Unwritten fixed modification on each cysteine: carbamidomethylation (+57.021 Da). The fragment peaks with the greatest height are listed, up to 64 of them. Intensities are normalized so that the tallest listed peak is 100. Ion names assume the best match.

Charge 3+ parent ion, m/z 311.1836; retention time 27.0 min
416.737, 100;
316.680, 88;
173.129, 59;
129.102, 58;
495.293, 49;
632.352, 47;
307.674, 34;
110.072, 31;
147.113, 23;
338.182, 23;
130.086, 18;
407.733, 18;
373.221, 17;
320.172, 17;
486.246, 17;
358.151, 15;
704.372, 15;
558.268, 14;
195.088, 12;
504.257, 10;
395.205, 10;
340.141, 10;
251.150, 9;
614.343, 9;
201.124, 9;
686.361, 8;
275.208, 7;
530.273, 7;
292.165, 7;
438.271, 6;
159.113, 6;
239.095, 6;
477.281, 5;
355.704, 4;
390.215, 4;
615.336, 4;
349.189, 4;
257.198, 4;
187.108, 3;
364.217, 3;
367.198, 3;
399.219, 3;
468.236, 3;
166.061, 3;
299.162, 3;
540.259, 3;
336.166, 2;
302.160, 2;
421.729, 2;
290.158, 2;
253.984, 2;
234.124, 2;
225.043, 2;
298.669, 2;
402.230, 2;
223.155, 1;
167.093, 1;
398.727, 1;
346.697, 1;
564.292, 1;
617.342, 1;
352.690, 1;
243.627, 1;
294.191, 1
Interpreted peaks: imm(H) at 110.072, y(1)-H2O at 129.102, y(1)-NH3 at 130.086, y(1) at 147.113, a(2) at 159.113, internal-HG-CO at 167.093, internal-SL-CO at 173.129, b(2) at 187.108, internal-HG at 195.088, internal-SL at 201.124, internal-LH-CO at 223.155, internal-LH at 251.150, y(2)-H2O at 257.198, y(2) at 275.208, internal-YK at 292.165, y(5)²⁺ at 316.680, internal-SLH-H2O at 320.172, internal-SLH at 338.182, internal-GYK at 349.189, internal-HGY at 358.151, y(6)²⁺ at 373.221, internal-SLHG at 395.205, y(7)-H2O²⁺ at 407.733, y(7)²⁺ at 416.737, y(3) at 438.271, y(4)-H2O at 477.281, internal-HGYK at 486.246, y(4) at 495.293, y(5) at 632.352
First choice: VSLHGYKK 0.99
Mods: none
Theoretical neutral mass: 930.5287 Da
Cleavages seen: 7 of 7
Protein: Twinfilin-1 (TWF1, Q12792)
Protein positions: 129-136
Taxon: Homo sapiens
Residues whose order the peaks leave open: none

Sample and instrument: Sample from Homo sapiens. The technique used to fragment the peptides was HCD.